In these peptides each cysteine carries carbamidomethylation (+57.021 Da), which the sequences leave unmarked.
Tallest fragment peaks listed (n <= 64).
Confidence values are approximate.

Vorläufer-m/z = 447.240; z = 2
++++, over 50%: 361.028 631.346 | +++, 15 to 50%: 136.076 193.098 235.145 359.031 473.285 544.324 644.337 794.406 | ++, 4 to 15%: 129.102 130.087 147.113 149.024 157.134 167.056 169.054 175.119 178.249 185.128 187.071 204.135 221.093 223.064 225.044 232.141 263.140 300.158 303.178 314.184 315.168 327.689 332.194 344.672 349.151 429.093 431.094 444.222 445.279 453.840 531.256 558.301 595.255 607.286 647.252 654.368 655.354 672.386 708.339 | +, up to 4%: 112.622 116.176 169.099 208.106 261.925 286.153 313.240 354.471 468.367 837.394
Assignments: y1 +K at 147.113, y2 +G at 204.135, y3 +Q at 332.194, y4 +L at 445.279, y6 +GE at 631.346, y7 +Y at 794.406, b2 +VY at 263.140, y1-H2O at 129.102, y1-NH3 at 130.087, y3-H2O at 314.184, y3-NH3 at 315.168, a2 at 235.145, int(GEL) at 300.158, imm Y at 136.076
Candidates, best first:
1. VYGELQGK 0.99
Modified residues: none; Bonds covered: 6 of 7; Organism: Caenorhabditis elegans; Measured neutral mass: 892.465 Da; Residues the ladder does not order: G3-E4

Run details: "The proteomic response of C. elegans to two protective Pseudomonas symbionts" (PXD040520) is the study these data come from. The sample material stems from Caenorhabditis elegans. Sample conditions: material: whole body; genotype: wild type; treatment: Escherichia coli OP50 (control); time: 12 h post L4 (young adult); medium: peptone-free medium plates. Proteins were cut into peptides with trypsin. Mass spectrometer: Orbitrap Fusion Lumos. Fragmentation method: HCD.